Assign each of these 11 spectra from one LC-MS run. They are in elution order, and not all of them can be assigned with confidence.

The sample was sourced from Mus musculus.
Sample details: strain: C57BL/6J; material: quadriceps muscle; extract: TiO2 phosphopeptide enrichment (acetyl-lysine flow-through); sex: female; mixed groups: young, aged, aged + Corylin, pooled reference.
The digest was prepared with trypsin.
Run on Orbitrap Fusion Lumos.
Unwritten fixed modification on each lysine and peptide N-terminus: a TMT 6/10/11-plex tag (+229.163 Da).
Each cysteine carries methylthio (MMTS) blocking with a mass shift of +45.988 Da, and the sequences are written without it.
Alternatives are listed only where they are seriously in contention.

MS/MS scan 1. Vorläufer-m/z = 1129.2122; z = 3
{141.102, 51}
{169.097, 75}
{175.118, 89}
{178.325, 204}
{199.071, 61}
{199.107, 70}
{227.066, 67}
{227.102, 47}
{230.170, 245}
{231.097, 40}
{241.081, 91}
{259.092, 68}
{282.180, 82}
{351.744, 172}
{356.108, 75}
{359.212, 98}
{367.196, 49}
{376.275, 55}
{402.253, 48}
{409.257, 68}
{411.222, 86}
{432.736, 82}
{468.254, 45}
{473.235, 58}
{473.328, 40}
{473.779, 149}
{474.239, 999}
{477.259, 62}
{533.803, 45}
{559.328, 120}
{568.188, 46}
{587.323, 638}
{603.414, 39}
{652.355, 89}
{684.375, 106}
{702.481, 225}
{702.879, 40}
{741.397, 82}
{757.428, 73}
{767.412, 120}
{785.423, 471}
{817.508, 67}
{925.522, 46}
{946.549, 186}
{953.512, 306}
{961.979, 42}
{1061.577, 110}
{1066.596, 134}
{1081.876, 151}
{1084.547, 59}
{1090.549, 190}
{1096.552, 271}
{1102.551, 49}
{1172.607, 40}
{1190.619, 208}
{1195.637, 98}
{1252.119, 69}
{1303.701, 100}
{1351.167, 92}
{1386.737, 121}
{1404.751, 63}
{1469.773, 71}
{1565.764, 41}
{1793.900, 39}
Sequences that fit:
1. EN[+0.9840]IPT[+79.9663]PALESTESSNTTIEDEDVKAR (90%)
Neutral mass: 3384.615 Da
Peak annotations: int(PA-CO) at 141.102; int(PA) at 169.097; y1 at 175.118; tag ion at 230.170; int(TE) at 231.097; int(PAL) at 282.180; y4 2+ at 351.744; b1 at 359.212; y5 2+ at 409.257; int(PALE) at 411.222; y6 2+ at 473.779; b2 at 474.239; a3 at 559.328; b3 at 587.323; y3 at 603.414; y9 2+ at 652.355; b4 at 684.375; y4 at 702.481; y10 2+ at 702.879; b5-H3PO4 at 767.412; y5 at 817.508; y6 at 946.549; y15 2+ at 961.979; y7 at 1061.577; precursor-H3PO4 3+ at 1096.552; y8-H2O at 1172.607; y8 at 1190.619; y21-H2O 2+ at 1252.119; y9 at 1303.701; y23-H3PO4 2+ at 1351.167; y10-H2O at 1386.737; y10 at 1404.751; y14 at 1793.900

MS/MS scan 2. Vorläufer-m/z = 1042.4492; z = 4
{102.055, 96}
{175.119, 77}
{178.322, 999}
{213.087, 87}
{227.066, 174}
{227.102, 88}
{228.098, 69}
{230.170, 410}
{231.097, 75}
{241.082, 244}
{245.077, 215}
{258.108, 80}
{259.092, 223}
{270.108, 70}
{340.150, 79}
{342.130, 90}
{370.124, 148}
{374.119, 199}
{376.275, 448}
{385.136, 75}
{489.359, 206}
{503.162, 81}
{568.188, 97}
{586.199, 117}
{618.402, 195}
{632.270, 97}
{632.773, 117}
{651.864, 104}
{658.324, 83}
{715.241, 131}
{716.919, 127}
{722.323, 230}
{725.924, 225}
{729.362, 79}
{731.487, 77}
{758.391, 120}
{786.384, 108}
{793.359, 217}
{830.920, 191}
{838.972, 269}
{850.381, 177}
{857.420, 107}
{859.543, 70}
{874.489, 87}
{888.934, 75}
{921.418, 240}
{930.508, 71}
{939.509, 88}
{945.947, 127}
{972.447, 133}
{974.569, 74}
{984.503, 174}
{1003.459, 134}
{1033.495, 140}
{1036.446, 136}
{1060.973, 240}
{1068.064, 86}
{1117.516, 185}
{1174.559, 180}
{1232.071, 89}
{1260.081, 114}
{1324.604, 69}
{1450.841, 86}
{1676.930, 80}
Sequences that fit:
1. M[+15.9949]ESEAGADDS[+79.9663]AEEGDLLDDDDNEDRGDDQLELK as its M+1 isotope (99%)
Neutral mass: 4165.768 Da (M+1 peak)
Peak annotations: imm E at 102.055; tag ion at 230.170; int(EAG) at 258.108; y1 at 376.275; y2 at 489.359; y3 at 618.402; y9 2+ at 651.864; b4-CH4SO at 658.324; b4 at 722.323; b5-CH4SO at 729.362; y4 at 731.487; b6-CH4SO at 786.384; b5 at 793.359; y12 2+ at 830.920; b6 at 850.381; b7-CH4SO at 857.420; y5 at 859.543; b7 at 921.418; y14 2+ at 945.947; b8-CH4SO at 972.447; y6 at 974.569; y15 2+ at 1003.459; b8 at 1036.446; y16 2+ at 1060.973; y17 2+ at 1117.516; y20 2+ at 1260.081; y21 2+ at 1324.604

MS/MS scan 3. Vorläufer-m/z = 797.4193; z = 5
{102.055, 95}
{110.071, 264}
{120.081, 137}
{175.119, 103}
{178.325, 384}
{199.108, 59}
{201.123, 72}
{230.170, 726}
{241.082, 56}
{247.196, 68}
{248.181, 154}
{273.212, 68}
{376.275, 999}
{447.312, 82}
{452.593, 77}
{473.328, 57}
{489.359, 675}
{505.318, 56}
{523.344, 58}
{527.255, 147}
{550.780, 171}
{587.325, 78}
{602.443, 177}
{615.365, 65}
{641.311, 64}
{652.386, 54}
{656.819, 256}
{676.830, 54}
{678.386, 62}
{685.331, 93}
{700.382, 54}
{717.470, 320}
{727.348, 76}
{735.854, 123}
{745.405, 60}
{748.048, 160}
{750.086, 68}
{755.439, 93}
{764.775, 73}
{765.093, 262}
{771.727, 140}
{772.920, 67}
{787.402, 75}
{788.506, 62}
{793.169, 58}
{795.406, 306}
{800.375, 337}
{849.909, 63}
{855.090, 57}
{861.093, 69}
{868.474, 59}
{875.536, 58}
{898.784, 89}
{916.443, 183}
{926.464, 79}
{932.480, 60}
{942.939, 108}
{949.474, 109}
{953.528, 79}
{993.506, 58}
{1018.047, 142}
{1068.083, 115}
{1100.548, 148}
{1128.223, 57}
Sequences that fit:
1. QREEQAEPDGTEDADKSAYLMGLNSADLLK as its M+1 isotope (80%)
2. QREEQAEPDGTEDADKSAYLMGLN[+0.9840]SADLLK (5%)
Neutral mass: 3982.060 Da (M+1 peak)
Peak annotations, taking the likeliest candidate: imm E at 102.055; tag ion at 230.170; y1 at 376.275; y2 at 489.359; b7 2+ at 550.780; y3 at 602.443; b9 2+ at 656.819; b10 2+ at 685.331; y4 at 717.470; b11 2+ at 735.854; y5 at 788.506; b12 2+ at 800.375; y6 at 875.536; b7 at 1100.548

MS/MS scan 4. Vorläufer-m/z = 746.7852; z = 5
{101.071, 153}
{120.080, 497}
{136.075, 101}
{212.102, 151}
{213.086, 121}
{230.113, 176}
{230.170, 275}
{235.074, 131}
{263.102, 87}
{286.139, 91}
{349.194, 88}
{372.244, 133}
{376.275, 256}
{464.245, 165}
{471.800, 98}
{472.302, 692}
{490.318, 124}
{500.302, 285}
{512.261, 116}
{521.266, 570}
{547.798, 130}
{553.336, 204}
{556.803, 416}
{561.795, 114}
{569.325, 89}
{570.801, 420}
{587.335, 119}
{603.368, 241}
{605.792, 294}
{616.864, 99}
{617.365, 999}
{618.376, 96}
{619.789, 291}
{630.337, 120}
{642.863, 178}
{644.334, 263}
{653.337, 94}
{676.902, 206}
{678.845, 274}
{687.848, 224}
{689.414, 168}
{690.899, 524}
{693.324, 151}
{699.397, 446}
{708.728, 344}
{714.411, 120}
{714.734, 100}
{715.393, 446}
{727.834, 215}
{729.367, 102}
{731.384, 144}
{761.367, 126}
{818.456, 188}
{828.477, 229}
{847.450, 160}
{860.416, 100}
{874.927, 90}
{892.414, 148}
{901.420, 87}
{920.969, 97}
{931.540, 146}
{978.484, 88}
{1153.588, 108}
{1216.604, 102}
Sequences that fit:
1. AAQSQLSQ[+0.9840]GDLVVAIDGVNTDTM[+15.9949]THLEAQNK (65%)
2. AAQSQLSQGDLVVAIDGVN[+0.9840]TDTM[+15.9949]THLEAQNK (10%)
Neutral mass: 3728.890 Da
Peak annotations, taking the likeliest candidate: imm Q at 101.071; tag ion at 230.170; int(GDL) at 286.139; b2 at 372.244; y1 at 376.275; y2 at 490.318; b3 at 500.302; b4-H2O at 569.325; b4 at 587.335; y3 at 618.376; y4 at 689.414; b5 at 715.393; y5 at 818.456; b6 at 828.477; y6 at 931.540; b10 at 1216.604

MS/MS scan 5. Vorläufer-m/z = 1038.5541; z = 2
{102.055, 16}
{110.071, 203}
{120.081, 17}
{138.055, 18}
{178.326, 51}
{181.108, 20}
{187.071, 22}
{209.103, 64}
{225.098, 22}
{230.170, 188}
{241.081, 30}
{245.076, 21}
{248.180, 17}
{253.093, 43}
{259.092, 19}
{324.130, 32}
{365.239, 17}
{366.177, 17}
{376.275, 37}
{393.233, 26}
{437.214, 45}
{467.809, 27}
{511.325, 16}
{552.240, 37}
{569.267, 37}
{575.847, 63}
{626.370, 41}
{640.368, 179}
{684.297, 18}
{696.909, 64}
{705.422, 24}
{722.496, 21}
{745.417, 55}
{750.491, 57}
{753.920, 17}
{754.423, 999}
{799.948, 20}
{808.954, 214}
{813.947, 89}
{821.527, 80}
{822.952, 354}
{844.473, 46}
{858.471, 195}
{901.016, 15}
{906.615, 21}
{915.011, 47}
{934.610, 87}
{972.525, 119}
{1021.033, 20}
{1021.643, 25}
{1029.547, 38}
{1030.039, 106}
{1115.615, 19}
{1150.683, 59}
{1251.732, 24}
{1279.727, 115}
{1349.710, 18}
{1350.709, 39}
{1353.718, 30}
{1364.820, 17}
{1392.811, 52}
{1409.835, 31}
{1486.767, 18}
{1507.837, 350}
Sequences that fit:
1. YKAISEELDHALND (99%)
Neutral mass: 2075.094 Da
Peak annotations: imm E at 102.055; imm H at 110.071; int(HA-CO) at 181.108; int(HA) at 209.103; int(DH-CO) at 225.098; tag ion at 230.170; int(EE-H2O) at 241.081; int(DH) at 253.093; int(EE) at 259.092; int(DHA) at 324.130; a1 at 365.239; int(LDH) at 366.177; b1 at 393.233; int(LDHA) at 437.214; y5-NH3 at 552.240; y5 at 569.267; b7 2+ at 640.368; y6 at 684.297; b8 2+ at 696.909; a2 at 722.496; b9-H2O 2+ at 745.417; b2 at 750.491; b9 2+ at 754.423; b10-H2O 2+ at 813.947; b3 at 821.527; b10 2+ at 822.952; b11 2+ at 858.471; a4 at 906.615; b12 2+ at 915.011; b4 at 934.610; b5 at 1021.643; precursor-H2O 2+ at 1029.547; precursor-NH3 2+ at 1030.039; b6 at 1150.683; a7 at 1251.732; b7 at 1279.727; a8 at 1364.820; b8 at 1392.811; b9 at 1507.837

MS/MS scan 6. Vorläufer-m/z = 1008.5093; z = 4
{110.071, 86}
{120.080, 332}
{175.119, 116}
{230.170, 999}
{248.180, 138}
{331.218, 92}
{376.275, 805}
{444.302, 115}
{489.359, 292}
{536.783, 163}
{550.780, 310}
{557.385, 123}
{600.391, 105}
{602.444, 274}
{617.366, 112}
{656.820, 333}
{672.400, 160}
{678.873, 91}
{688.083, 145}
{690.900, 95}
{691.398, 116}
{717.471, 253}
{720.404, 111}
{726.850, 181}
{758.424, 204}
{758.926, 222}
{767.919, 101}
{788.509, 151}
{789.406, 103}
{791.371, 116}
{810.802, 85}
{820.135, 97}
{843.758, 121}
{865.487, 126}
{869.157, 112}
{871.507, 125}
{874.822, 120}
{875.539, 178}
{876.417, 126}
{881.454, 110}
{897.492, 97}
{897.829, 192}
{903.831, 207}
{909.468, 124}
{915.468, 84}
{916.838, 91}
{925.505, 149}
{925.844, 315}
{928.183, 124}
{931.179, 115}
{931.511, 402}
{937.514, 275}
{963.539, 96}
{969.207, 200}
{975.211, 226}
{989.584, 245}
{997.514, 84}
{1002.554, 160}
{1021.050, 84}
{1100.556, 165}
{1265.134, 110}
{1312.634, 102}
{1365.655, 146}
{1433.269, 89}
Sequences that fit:
1. QREEQAEPDGT[+79.9663]EVADKAAYLTSLNSADLLK as its M+1 isotope (80%)
2. QREEQAEPDGT[+79.9663]EVADKAAYLTSLN[+0.9840]SADLLK (10%)
Neutral mass: 4030.008 Da (M+1 peak)
Peak annotations, taking the likeliest candidate: tag ion at 230.170; y1 at 376.275; y2 at 489.359; b7 2+ at 550.780; y3 at 602.444; b9 2+ at 656.820; y4 at 717.471; b11-H3PO4 2+ at 726.850; y5 at 788.509; b12-H3PO4 2+ at 791.371; y6 at 875.539; b19 3+ at 876.417; y7 at 989.584; b7 at 1100.556; b19-H3PO4 2+ at 1265.134; b9 at 1312.634

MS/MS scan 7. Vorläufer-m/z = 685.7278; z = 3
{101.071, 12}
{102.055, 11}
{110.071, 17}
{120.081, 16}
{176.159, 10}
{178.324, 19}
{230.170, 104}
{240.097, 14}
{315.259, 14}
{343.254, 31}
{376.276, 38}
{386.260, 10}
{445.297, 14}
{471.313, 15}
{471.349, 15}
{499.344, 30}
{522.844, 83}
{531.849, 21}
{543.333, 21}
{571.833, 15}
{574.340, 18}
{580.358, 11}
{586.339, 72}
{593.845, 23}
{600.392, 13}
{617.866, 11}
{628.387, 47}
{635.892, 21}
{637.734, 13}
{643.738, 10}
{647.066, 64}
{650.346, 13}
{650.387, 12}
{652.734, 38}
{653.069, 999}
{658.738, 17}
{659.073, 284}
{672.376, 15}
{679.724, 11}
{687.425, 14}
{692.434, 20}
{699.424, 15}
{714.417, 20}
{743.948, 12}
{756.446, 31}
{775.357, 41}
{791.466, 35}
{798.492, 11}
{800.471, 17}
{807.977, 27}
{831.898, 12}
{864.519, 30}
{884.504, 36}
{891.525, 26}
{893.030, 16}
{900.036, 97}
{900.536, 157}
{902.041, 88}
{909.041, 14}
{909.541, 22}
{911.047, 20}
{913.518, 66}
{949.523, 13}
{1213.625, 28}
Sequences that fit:
1. LQDLVDKLQ[+0.9840]S[+79.9663]K (90%)
Neutral mass: 2054.162 Da
Peak annotations: imm Q at 101.071; tag ion at 230.170; a1 at 315.259; b1 at 343.254; y1 at 376.276; y2-H3PO4 at 445.297; b2 at 471.313; int(KL) at 471.349; y5-H3PO4 2+ at 522.844; y5 2+ at 571.833; y3-H3PO4 at 574.340; y6-H3PO4 2+ at 580.358; b3 at 586.339; int(KLQ[+0.9840]) at 600.392; b7 2+ at 635.892; precursor-H3PO4 3+ at 653.069; precursor-H2O 3+ at 679.724; y4-H3PO4 at 687.425; b8 2+ at 692.434; b4 at 699.424; y9-H3PO4 2+ at 743.948; b10-H3PO4 2+ at 791.466; b5 at 798.492; y10-H3PO4 2+ at 807.977; b6 at 913.518

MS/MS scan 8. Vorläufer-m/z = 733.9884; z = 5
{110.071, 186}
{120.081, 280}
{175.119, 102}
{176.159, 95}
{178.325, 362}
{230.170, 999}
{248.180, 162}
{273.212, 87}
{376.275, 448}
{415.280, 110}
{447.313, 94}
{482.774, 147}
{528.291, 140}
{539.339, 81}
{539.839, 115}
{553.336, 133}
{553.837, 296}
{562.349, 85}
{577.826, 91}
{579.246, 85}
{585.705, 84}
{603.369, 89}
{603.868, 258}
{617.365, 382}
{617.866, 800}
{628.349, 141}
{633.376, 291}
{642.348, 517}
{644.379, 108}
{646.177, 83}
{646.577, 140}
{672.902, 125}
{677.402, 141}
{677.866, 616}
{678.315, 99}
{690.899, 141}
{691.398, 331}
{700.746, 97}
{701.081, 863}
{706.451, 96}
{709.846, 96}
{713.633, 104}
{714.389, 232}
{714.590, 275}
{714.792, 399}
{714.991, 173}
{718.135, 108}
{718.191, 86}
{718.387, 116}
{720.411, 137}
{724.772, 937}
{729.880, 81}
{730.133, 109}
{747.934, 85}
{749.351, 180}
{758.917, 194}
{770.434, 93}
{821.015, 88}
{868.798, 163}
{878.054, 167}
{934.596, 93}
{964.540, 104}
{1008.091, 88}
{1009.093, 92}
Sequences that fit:
1. ACEVALEEIKVETEKQS[+79.9663]PPHGEAK as its M+1 isotope (70%)
2. ACEVALEEIKVET[+79.9663]EKQSPPHGEAK as its M+1 isotope (10%)
Neutral mass: 3664.906 Da (M+1 peak)
Peak annotations, taking the likeliest candidate: imm H at 110.071; tag ion at 230.170; a1 at 273.212; y1 at 376.275; y2 at 447.313; y7 2+ at 482.774; b3 at 579.246; y4 at 633.376; b4 at 678.315; b5 at 749.351; y5 at 770.434; y7 at 964.540

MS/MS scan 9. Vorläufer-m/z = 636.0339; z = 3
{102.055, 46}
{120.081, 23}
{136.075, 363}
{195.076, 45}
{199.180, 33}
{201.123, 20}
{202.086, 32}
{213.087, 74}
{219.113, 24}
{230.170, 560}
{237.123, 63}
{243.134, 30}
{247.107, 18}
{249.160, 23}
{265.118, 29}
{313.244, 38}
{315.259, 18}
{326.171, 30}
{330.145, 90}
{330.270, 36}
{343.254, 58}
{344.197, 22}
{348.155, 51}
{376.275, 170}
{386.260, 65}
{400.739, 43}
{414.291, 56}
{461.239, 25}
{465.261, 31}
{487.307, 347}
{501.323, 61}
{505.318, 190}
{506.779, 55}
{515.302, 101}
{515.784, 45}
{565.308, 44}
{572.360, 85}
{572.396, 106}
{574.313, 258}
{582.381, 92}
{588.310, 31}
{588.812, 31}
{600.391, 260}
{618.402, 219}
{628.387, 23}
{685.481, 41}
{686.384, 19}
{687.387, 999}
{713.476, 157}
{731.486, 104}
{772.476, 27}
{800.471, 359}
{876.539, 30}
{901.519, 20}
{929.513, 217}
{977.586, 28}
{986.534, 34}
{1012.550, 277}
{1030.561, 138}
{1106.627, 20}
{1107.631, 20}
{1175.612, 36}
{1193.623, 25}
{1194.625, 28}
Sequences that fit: no confident match
Neutral mass: 1905.080 Da

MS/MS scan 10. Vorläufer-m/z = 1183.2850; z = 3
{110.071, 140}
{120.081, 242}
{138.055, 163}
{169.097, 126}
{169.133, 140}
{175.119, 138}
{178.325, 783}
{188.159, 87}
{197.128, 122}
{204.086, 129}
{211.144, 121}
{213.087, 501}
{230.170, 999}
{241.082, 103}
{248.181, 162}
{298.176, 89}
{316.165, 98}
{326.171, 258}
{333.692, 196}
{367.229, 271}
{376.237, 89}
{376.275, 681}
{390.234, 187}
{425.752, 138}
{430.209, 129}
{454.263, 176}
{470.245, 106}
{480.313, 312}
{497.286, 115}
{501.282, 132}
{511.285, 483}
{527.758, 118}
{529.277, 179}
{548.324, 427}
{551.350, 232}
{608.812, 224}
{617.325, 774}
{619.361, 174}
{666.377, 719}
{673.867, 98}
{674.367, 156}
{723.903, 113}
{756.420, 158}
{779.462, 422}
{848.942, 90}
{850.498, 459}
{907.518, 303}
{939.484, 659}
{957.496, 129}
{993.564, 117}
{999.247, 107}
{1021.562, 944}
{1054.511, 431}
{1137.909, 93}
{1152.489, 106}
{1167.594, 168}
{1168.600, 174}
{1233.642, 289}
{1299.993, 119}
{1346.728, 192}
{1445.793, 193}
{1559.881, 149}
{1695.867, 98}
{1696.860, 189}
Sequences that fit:
1. HIADLAGNPDLVLPVPAFNVINGGS[+79.9663]HAGN[+0.9840]K as its M+1 isotope (90%)
Neutral mass: 3546.833 Da (M+1 peak)
Peak annotations: imm H at 110.071; imm F at 120.081; int(PA) at 169.097; int(PV-CO) at 169.133; int(PV) at 197.128; int(LP) at 211.144; int(PD) at 213.087; tag ion at 230.170; int(PAF) at 316.165; int(PDL) at 326.171; b4 2+ at 333.692; b1 at 367.229; y1 at 376.275; b5 2+ at 390.234; b6 2+ at 425.752; int(PAFN) at 430.209; b7 2+ at 454.263; y8-H3PO4 2+ at 470.245; b2 at 480.313; b8 2+ at 511.285; int(PAFNV) at 529.277; y3 at 548.324; b3 at 551.350; b10-NH3 2+ at 608.812; b10 2+ at 617.325; y4 at 619.361; b4 at 666.377; b11 2+ at 673.867; b11 2+ 13C at 674.367; y5 at 756.420; b5 at 779.462; b6 at 850.498; b7 at 907.518; y8-H3PO4 at 939.484; a8 at 993.564; b8 at 1021.562; b10 at 1233.642; b11 at 1346.728; b12 at 1445.793

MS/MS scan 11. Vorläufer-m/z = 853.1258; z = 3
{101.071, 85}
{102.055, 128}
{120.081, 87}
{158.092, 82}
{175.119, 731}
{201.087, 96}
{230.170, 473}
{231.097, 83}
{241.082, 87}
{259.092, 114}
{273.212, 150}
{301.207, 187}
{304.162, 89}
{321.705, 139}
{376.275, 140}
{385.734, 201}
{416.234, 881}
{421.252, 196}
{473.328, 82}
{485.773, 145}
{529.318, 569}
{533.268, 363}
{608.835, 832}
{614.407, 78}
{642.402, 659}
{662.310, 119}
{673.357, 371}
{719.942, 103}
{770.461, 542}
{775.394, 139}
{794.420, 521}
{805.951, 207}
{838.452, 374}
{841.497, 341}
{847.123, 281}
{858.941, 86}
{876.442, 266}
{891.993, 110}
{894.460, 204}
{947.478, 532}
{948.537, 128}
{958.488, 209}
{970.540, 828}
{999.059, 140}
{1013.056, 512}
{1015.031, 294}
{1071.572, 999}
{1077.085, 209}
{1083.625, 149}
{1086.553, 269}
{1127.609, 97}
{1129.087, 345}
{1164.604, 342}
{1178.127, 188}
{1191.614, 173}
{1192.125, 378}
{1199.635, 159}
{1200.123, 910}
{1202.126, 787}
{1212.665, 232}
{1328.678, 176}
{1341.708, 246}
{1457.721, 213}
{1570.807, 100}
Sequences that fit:
1. AN[+0.9840]LLQAEIEELRATLEQTER (99%)
Neutral mass: 2556.356 Da
Peak annotations: imm Q at 101.071; imm E at 102.055; y1-NH3 at 158.092; y1 at 175.119; int(AE) at 201.087; tag ion at 230.170; int(TE) at 231.097; int(EE-H2O) at 241.082; int(EE) at 259.092; a1 at 273.212; b1 at 301.207; y2 at 304.162; b2 at 416.234; b3 at 529.318; y4 at 533.268; y10 2+ at 608.835; a4 at 614.407; b4 at 642.402; y5 at 662.310; y11 2+ at 673.357; b5 at 770.461; y6 at 775.394; y13 2+ at 794.420; b12 2+ at 805.951; b6 at 841.497; precursor-H2O 3+ at 847.123; y14 2+ at 858.941; y7 at 876.442; b14 2+ at 891.993; y15 2+ at 894.460; y8 at 947.478; b15 2+ at 948.537; y16 2+ at 958.488; b7 at 970.540; b16 2+ at 1013.056; y17 2+ at 1015.031; y18 2+ at 1071.572; b17 2+ at 1077.085; b8 at 1083.625; y9-NH3 at 1086.553; b18 2+ at 1127.609; y19 2+ at 1129.087; b19 2+ at 1192.125; y10-NH3 at 1199.635; b9 at 1212.665; y11-NH3 at 1328.678; b10 at 1341.708; y12-NH3 at 1457.721; y13-NH3 at 1570.807